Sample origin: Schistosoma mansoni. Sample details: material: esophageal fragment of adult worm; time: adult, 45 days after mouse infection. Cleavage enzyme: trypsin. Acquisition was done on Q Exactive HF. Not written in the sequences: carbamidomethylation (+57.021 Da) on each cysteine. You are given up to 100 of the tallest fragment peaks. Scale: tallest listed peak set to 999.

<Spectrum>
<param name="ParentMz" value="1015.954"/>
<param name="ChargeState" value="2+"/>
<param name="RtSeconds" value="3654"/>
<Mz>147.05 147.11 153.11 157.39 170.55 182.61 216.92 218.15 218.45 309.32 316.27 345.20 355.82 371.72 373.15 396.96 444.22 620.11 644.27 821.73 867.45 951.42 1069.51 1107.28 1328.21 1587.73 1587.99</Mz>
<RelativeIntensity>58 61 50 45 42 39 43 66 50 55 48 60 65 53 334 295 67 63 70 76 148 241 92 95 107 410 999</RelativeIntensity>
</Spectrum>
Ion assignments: y1 +K at 147.11, y2 +A at 218.15, y8 at 867.45, y10 +SD at 1069.51, b3 +[-17.0265]-QFN at 373.15
Ranked matches:
* [-17.0265]-QFNVSGQM[+15.9949]ASDSSSQFIAK: 90%
Theoretical neutral mass: 2029.9051 Da | Cleavages seen: 5 of 18 | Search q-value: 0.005 | Measured neutral mass: 2029.893 Da | Order taken from the database: Q1-N3, V4-A9, S10-D11, S12-I17